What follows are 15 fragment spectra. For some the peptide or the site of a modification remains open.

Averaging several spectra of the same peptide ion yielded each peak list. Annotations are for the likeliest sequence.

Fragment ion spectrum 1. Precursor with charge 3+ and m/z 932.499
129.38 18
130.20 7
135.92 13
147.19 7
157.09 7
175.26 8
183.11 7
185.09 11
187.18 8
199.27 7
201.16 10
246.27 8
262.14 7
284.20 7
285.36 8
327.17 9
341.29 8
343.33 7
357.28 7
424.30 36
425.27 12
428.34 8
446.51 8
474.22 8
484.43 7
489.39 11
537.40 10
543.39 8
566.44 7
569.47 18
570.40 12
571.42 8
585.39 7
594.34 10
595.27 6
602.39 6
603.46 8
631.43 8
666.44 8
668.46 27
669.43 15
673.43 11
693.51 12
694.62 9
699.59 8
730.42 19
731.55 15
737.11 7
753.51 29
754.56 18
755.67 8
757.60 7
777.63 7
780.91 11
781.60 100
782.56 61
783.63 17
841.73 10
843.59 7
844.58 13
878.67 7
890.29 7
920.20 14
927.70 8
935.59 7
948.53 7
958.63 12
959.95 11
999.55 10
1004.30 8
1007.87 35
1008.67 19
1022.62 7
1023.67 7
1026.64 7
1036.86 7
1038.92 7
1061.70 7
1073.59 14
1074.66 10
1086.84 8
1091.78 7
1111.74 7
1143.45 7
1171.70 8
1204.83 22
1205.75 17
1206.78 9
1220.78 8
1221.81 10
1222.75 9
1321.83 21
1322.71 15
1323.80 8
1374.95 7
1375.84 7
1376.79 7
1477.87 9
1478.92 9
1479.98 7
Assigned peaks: y1 +K (147.19), y2 +V (246.27), y4 +EN (489.39), y5 +L (602.39), y6 +A (673.43), y7 +G (730.42), y8 +I (843.59), y9 +D (958.63), y10 +D (1073.59), y11 +F (1220.78), y12 +T (1321.83), y14 +GV (1477.87), y18++ (959.95), y19++ +P (1007.87), y22++ +DVI (1171.70), b2++ +RL (135.92), b5 +LAD (569.47), b5++ (285.36), b6 +V (668.46), b7 +I (781.60), b8 +P (878.67), b11++ +PN(deam)D (603.46), y3-NH3 (343.33), y5-NH3 (585.39), y16-H2O++ (844.58), b6 isotope (669.43), b7 isotope (782.56), y10 isotope (1074.66), y12 isotope (1322.71), y14 isotope (1478.92)
Rank 1: RLLADVIPPN(deam)DIGVTFDDIGALENVK
Certainty: 99%

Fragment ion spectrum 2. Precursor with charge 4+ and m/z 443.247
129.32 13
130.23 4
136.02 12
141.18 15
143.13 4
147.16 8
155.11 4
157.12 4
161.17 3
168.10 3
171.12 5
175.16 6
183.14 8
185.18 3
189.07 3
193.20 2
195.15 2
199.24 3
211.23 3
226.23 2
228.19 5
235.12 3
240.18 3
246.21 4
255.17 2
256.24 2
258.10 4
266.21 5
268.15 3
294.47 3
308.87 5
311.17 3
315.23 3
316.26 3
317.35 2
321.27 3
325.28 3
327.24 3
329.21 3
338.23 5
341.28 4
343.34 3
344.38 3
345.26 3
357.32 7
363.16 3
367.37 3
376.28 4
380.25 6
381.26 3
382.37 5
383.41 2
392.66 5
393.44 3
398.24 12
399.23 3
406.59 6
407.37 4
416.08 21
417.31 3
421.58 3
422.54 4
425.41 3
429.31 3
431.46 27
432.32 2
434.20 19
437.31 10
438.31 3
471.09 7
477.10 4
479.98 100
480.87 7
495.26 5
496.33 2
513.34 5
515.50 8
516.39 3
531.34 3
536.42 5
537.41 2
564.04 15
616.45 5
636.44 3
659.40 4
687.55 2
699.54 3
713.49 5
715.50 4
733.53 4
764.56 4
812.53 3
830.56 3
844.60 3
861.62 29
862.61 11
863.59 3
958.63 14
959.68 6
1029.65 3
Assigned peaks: y1 +K (147.16), y2 +V (246.21), y5 +RPH (636.44), y6 +Q (764.56), y7 +P (861.62), y7++ (431.46), y8 +P (958.63), y8++ (479.98), y9 +A (1029.65), y10++ +P (564.04), b2 +ST (189.07), b4 +SS (363.16), b5 +A (434.20), b6 +P (531.34), b2-H2O (171.12), b3-H2O (258.10), a2 (161.17), y7 isotope (862.61), y8 isotope (959.68)
Rank 1: STSSAPIPAPPQRPHVK
Certainty: 99%

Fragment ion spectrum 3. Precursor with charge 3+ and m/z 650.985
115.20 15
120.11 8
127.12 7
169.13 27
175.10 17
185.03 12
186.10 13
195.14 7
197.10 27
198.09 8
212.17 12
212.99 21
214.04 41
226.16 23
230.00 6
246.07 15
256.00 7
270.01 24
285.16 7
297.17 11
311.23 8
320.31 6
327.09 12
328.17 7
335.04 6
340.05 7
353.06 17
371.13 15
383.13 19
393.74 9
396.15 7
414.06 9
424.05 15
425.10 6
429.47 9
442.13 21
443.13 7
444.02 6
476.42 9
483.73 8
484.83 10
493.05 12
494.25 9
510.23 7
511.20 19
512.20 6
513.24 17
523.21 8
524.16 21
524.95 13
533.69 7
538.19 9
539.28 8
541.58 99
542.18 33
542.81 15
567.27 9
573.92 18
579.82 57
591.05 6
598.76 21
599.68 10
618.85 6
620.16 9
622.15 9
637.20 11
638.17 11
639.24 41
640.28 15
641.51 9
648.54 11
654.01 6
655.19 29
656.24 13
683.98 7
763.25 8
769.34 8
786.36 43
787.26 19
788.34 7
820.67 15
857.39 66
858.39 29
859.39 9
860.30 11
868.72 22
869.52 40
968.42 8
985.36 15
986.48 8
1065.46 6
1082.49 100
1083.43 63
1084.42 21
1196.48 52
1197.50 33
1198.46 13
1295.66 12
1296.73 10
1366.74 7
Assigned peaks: y1 +R (175.10), y2 +A (246.07), y3 +H (383.13), y4 +Q (511.20), y4++ (256.00), y5 +Q (639.24), y5++ (320.31), y6 +F (786.36), y6++ (393.74), y7 +A (857.39), y9++ +PQ(deam) (542.18), y14++ (763.25), y16++ +PD (869.52), y16+++ (579.82), b2 +VN (214.04), b3 +P (311.23), b7 (655.19), y6-NH3 (769.34), y8-H2O (968.42), b7-H2O (637.20), b7-NH3 (638.17), a2 (186.10), imm. F (120.11), y4 isotope (512.20), y5 isotope (640.28), b7 isotope (656.24), y6 isotope (787.26), y7 isotope (858.39)
Rank 1: VNPDGTAVNPQ(deam)AFQQHAR
Certainty: 60%
Runners-up: VNPDGTAVN(deam)PQAFQQHAR (prob. 25%); VN(deam)PDGTAVNPQAFQQHAR (prob. 10%)
The fragments leave the site open.

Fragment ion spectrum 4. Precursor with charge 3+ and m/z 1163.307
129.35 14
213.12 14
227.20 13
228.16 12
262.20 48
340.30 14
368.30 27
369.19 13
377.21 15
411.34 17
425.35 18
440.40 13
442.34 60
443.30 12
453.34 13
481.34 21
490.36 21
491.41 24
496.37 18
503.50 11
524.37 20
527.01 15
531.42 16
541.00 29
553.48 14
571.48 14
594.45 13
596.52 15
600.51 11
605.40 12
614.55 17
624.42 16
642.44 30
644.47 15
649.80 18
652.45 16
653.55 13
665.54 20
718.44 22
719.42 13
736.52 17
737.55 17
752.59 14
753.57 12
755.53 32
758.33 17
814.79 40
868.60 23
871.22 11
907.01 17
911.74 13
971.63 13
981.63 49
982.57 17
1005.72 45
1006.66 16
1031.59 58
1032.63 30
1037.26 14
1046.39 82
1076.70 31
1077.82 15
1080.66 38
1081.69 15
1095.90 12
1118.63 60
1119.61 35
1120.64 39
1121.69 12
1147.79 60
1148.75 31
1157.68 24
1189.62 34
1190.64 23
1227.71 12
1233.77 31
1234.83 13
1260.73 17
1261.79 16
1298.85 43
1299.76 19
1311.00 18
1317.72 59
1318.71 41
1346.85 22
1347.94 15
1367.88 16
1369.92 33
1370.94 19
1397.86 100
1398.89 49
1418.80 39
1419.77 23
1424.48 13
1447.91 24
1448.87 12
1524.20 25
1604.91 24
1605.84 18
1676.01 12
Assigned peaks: y4 (442.34), y5 +E (571.48), y6 +A (642.44), y7 +I (755.53), y8 +L (868.60), y9 +H (1005.72), y9++ (503.50), y10 +D (1120.64), y11 +L (1233.77), y12 +L (1346.85), y13 +T (1447.91), y16++ +FNL (911.74), y19++ +PGD (1046.39), y20++ +V (1095.90), b5 (596.52), b7 +GV (752.59), b9 +ND (981.63), b9++ (491.41), b10 +V (1080.66), b10++ (541.00), b11 +F (1227.71), b11++ (614.55), b12 +A (1298.85), b13 +V (1397.86), b24++ (1311.00), b28++ (1524.20), y4-NH3 (425.35), y6-H2O (624.42), y19-H2O++ (1037.26), precursor-H2O+++ (1157.68), y4 isotope (443.30), b9 isotope (982.57), y9 isotope (1006.66), b10 isotope (1081.69), y10 isotope (1121.69), y11 isotope (1234.83), b12 isotope (1299.76), y12 isotope (1347.94), b13 isotope (1398.89), y13 isotope (1448.87)
Rank 1: RLVQVGVNDVFAVPGDFNLTLLDHLIAEPGLR
Certainty: 99%

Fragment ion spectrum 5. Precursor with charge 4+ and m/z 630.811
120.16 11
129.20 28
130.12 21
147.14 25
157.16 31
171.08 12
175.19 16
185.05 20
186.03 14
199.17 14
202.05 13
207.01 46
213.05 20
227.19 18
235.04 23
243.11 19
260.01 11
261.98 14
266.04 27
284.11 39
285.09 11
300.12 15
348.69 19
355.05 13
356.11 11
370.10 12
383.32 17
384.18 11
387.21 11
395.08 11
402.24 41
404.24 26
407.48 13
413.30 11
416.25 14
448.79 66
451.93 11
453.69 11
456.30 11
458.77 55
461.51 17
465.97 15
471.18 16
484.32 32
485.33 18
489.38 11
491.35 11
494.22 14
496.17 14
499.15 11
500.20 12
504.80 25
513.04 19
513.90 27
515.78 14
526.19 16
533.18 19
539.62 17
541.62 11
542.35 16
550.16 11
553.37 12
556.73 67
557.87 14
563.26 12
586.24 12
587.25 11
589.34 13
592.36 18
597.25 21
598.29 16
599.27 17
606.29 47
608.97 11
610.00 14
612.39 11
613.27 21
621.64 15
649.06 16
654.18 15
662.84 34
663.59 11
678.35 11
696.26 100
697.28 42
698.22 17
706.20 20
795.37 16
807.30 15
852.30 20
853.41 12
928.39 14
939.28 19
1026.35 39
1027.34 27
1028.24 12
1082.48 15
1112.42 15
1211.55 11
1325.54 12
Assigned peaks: y1 +K (147.14), y2 +H (284.11), y3 +V (383.32), y4 +T (484.32), y5 +D (599.27), y6 +P (696.26), y8 +NQ(deam) (939.28), y9 +S (1026.35), y9++ (513.90), y20++ (1082.48), b2 +SP (185.05), b9++ (448.79), b11 +TD (1112.42), b11++ (556.73), b12 +V (1211.55), b12++ (606.29), b13++ +L (662.84), y6-H2O (678.35), y7-H2O (807.30), a2 (157.16), b3 or y5++ (300.12), y6 isotope (697.28), y9 isotope (1027.34)
Rank 1: SPDGGKPEQTDVLIGSNQ(deam)PDTVHK
Certainty: 70%
Runners-up: SPDGGKPEQTDVLIGSN(deam)QPDTVHK (prob. 30%)
The fragments leave the site open.

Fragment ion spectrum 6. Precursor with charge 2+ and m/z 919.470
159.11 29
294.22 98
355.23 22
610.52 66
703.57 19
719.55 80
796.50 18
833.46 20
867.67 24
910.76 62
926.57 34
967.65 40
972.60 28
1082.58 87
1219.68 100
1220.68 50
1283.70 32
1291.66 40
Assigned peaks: y2 +FK (294.22), y9 (967.65), y10 +D (1082.58), y11 +H (1219.68), y11++ (610.52), y13++ +FA (719.55), b9 (972.60), precursor-H2O++ (910.76), y11 isotope (1220.68)
Rank 1: TSIVFAHDTDGTSVLFK
Certainty: 90%

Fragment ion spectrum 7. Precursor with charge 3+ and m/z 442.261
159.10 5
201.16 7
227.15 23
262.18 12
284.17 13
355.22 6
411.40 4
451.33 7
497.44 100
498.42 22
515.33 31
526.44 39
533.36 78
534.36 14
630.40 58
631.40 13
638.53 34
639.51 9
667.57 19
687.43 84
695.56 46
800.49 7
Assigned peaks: y2 +SR (262.18), y5 +EAA (533.36), y6 +P (630.40), y7 +G (687.43), y8 +I (800.49), b6 (638.53), b7 +G (695.56), y5-H2O (515.33), a7 (667.57), y5 isotope (534.36), y6 isotope (631.40), b6 isotope (639.51)
Rank 1: RLAALIGPEAASR
Certainty: 90%

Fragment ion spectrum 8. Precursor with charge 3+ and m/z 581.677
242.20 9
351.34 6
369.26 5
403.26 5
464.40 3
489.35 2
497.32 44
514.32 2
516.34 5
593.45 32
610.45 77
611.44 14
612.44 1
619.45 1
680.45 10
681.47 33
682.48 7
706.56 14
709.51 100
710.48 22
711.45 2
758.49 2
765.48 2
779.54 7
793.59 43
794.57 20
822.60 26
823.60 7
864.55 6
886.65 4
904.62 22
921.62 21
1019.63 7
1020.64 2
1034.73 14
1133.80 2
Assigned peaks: y5 (593.45), y6 +I (706.56), y7 +S (793.59), y8 +Q (921.62), y9 +L (1034.73), y10 +V (1133.80), b4 (497.32), b5 +I (610.45), b6 +V (709.51), b7 +L (822.60), y2-H2O (242.20), y8-NH3 (904.62), b3-NH3 (351.34), b9-H2O (1019.63), a6 (681.47), b5 isotope (611.44), b6 isotope (710.48), y7 isotope (794.57), b7 isotope (823.60)
Rank 1: RNPEIVLQSIGYLLK
Certainty: 99%

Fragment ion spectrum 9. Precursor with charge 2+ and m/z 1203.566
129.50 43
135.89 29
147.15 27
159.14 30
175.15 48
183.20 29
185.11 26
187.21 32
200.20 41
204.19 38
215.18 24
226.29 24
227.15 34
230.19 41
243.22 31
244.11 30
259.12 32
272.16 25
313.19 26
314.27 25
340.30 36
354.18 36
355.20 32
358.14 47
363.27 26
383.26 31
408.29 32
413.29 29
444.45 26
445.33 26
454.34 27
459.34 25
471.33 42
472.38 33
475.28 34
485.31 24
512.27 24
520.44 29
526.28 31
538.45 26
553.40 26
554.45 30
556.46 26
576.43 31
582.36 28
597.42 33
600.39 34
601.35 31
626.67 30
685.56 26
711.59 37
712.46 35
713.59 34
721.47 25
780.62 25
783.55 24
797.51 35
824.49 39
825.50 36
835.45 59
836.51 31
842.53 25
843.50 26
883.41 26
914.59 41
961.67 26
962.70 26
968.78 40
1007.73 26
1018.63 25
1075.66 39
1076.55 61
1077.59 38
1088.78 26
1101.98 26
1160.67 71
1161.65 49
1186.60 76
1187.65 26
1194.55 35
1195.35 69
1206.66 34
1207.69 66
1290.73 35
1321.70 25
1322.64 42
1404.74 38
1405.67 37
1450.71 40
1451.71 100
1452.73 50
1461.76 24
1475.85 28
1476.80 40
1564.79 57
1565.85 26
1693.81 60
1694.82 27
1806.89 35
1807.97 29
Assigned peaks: y1 +R (175.15), y3 +TS (363.27), y4 +Y (526.28), y5 +A (597.42), y10 (1076.55), y11 +M (1207.69), y12 +D (1322.64), y13 +E (1451.71), y14 +I (1564.79), y15 +E (1693.81), y16 +L (1806.89), y17++ +E (968.78), b2 +SA (159.14), b3 +A (230.19), b4 +Q (358.14), b5 +L (471.33), b6 +E (600.39), b8 +LE (842.53), b4-H2O (340.30), b5-NH3 (454.34), b6-H2O (582.36), b8-H2O (824.49), precursor-H2O++ (1194.55), y10 isotope (1077.59), y13 isotope (1452.73), y14 isotope (1565.85), y16 isotope (1807.97)
Rank 1: SAAQLELEIEDMGGHLN(deam)AYTSR
Certainty: 99%

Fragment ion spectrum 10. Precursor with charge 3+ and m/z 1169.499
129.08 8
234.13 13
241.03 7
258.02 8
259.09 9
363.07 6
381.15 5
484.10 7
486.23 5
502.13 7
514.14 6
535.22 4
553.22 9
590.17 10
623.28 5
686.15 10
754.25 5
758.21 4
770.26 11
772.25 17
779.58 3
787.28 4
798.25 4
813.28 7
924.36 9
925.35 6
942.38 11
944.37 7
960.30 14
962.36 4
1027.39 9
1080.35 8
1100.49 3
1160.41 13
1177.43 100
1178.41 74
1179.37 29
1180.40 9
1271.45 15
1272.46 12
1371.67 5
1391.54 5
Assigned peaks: y2 +SK (234.13), y3 +E (363.07), y9 (1080.35), y10 +P (1177.43), y12 +DV (1391.54), b5 (502.13), b9 (960.30), y1-H2O (129.08), y5-NH3 (590.17), y10-NH3 (1160.41), b5-H2O (484.10), b8-H2O (813.28), b9-H2O (942.38), a3 (258.02), a11 (1100.49), y10 isotope (1178.41)
Rank 1: STPESSLEEPATEELEQEEDVPEENTDEESK
Certainty: 60%

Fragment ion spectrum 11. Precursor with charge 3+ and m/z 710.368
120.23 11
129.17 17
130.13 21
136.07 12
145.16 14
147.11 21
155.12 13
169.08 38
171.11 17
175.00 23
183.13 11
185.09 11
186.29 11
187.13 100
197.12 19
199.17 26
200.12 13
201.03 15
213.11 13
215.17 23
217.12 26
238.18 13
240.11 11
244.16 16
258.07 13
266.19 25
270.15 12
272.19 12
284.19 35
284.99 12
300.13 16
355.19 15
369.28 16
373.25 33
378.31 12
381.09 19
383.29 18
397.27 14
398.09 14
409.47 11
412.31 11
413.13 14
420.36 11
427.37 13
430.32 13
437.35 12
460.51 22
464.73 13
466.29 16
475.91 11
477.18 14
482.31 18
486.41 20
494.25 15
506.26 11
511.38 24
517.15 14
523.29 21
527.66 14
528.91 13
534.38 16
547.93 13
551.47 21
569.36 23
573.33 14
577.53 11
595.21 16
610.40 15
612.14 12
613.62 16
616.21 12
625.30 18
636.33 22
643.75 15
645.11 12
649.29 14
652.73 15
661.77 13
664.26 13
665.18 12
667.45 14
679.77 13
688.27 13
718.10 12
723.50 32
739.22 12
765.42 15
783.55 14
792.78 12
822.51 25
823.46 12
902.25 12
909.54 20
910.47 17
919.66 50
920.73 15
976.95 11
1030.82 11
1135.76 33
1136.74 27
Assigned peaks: y1 +K (147.11), y2 +H (284.19), y3 +I (397.27), y4 +N (511.38), y5 +V (610.40), y6 +L (723.50), y7 +V (822.51), y8 +P (919.66), y10 +SE (1135.76), b2 +TL (215.17), y1-H2O (129.17), y1-NH3 (130.13), y2-H2O (266.19), b2-H2O (197.12), a2 (187.13), y7 isotope (823.46), y8 isotope (920.73), y10 isotope (1136.74)
Rank 1: TLSESS(ph)PVISEPVLVNIHK
Certainty: 65%
Runners-up: TLS(ph)ESSPVISEPVLVNIHK (prob. 15%); TLSES(ph)SPVISEPVLVNIHK (prob. 15%); TLSESSPVIS(ph)EPVLVNIHK (prob. 5%)
The fragments leave the site open.

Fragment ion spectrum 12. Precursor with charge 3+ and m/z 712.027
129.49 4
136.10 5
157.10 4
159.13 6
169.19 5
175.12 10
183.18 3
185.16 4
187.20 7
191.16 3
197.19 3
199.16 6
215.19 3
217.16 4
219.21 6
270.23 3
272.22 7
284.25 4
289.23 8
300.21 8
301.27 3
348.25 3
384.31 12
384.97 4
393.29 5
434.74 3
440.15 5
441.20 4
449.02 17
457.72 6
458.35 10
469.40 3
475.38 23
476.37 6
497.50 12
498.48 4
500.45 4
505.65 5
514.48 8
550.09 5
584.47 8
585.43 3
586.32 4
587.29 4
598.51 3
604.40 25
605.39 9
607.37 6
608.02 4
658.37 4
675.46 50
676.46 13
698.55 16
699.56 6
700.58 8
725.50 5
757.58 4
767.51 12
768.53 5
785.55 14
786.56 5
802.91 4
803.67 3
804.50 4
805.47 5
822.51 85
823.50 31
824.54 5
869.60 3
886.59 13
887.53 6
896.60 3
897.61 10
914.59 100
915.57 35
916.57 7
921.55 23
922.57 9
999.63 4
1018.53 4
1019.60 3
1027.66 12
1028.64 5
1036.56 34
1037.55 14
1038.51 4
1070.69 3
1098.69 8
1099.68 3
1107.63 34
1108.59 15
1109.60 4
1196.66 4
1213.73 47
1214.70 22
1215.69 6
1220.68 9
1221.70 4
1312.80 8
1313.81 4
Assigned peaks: y1 +R (175.12), y2 +N (289.23), y3 +W (475.38), y4 +E (604.40), y5 +A (675.46), y6 +F (822.51), y7 +V (921.55), y8 +D (1036.56), y9 +A (1107.63), y10 +I (1220.68), b2 +RL (270.23), b4 +GG (384.31), b5 +L (497.50), b6 +S (584.47), b7 +N (698.55), b8 +S (785.55), b9 +E (914.59), b10 +I (1027.66), b10++ (514.48), b11 +A (1098.69), b11++ (550.09), b12 +D (1213.73), b12++ (607.37), b13 +V (1312.80), y2-NH3 (272.22), y5-NH3 (658.37), y6-H2O (804.50), y6-NH3 (805.47), b9-H2O++ (449.02), a9 (886.59), imm. W (159.13), y3 isotope (476.37), b5 isotope (498.48), b6 isotope (585.43), y4 isotope (605.39), y5 isotope (676.46), b7 isotope (699.56), b8 isotope (786.56), y6 isotope (823.50), b9 isotope (915.57), y7 isotope (922.57), b10 isotope (1028.64), y8 isotope (1037.55), b11 isotope (1099.68), y9 isotope (1108.59), b12 isotope (1214.70), y10 isotope (1221.70), b13 isotope (1313.81)
Rank 1: RLGGLSNSEIADVFAEWNR
Certainty: 99%

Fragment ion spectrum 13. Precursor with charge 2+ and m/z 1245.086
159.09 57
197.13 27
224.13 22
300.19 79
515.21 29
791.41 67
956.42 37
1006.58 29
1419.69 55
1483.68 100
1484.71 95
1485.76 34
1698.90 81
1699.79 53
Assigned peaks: y8 (956.42), y13 (1483.68), y16 +GGT (1698.90), b6 (791.41), b9 +GGT (1006.58), imm. W (159.09), y13 isotope (1484.71), y16 isotope (1699.79)
Rank 1: SYQIWLGGTPNQSTLAESFM(ox)DK
Certainty: 60%

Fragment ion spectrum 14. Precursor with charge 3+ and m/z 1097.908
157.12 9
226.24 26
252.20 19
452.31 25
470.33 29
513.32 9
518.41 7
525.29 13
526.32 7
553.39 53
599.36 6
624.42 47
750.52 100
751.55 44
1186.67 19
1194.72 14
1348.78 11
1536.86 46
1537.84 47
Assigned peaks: y7 (750.52), y15 (1536.86), b5 (470.33), b12 (1194.72), y2-H2O (226.24), b3-H2O (252.20), b6-H2O (553.39), b5-H2O or y4-NH3 (452.31), y7 isotope (751.55), y15 isotope (1537.84)
Rank 1: TPALSTPPTLSQPPKPAAPPTSSESTPPSPQPK
Certainty: 60%

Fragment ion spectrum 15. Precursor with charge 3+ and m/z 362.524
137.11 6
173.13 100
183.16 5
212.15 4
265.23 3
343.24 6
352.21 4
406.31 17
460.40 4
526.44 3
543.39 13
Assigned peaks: y4 (406.31), b2-H2O (183.16), a2 (173.13), y5 or b5 (543.39)
Rank 1: SLNDLHTASK
Certainty: 60%

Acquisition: organism=Zea mays. Peptide fragmentation: HCD. Fragment masses are of low resolution, good to about 0.5 m/z.